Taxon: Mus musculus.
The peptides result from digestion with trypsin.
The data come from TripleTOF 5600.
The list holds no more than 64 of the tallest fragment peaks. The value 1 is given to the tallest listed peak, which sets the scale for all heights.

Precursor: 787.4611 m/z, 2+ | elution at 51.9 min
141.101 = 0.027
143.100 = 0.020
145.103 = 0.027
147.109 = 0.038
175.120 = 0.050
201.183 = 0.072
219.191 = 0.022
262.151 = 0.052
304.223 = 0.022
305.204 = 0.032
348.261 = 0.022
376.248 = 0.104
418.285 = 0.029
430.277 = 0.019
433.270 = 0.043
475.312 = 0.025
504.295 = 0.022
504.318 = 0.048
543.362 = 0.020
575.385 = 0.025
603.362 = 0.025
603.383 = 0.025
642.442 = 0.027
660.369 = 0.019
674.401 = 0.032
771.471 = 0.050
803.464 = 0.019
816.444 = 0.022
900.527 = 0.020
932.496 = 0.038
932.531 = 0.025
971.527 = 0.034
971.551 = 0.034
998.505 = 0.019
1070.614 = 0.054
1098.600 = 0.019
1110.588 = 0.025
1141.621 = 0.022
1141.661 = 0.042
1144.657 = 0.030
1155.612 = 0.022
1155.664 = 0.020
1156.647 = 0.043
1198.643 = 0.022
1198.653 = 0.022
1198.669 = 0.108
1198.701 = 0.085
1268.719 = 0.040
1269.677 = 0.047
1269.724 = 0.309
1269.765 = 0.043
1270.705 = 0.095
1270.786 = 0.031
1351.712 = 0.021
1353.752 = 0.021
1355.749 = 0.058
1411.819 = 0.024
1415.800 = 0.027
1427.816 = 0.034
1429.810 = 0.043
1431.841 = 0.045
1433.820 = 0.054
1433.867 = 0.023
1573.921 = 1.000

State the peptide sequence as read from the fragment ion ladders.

The precursor has m/z 787.4611 and charge 2+, which gives a neutral mass of 1572.908 Da.

y ions: C-terminus first, starting mass water plus a proton (19.018):
y1 175.120: +156.102 = R
y ion 430.277: +255.157 = a gap, perhaps R + V
y ion 543.362: +113.085 = L/I
y ion 642.442: +99.080 = V
y ion 771.471: +129.029 = E
y ion 900.527: +129.056 = E
y ion 971.551: +71.024 = A
y ion 1070.614: +99.063 = V
y ion 1141.661: +71.047 = A
y ion 1198.669: +57.008 = G
From the last y ion to the whole peptide (MH+): 375.25 = A with the terminal +304.21

b ions read from the N-terminal end; the starting point is a proton (1.007):
b1 376.248: +375.241 = A with the terminal +304.21
b2 433.270: +57.022 = G
b3 504.318: +71.048 = A
b4 603.383: +99.065 = V
b5 674.401: +71.018 = A
b7 932.496: +258.095 = tentatively E + E
b9 1144.657: +212.161 = a gap, perhaps L/I + V

These singly charged ions give only part of the sequence: (+304.21)-AGAVAEEVL<gap 255.157>R. L is written for L/I.

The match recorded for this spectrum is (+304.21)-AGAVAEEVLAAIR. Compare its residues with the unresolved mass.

255.157: AAI, 255.158 by calculation
The whole peptide comes to 1572.914 Da, against 1572.908 measured.

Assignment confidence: confident
Annotation:
y1: 175.12
a1: 348.26
b1: 376.25
y4: 430.28
b2: 433.27
b3: 504.32
y5: 543.36
a4: 575.39
b4: 603.38
y6: 642.44
b5: 674.40
y7: 771.47
b6: 803.46
y8: 900.53
b7: 932.50
y9: 971.55
y10: 1070.61
y11: 1141.66
b9: 1144.66
y12: 1198.67
b11-H2O: 1268.72
p: 1573.92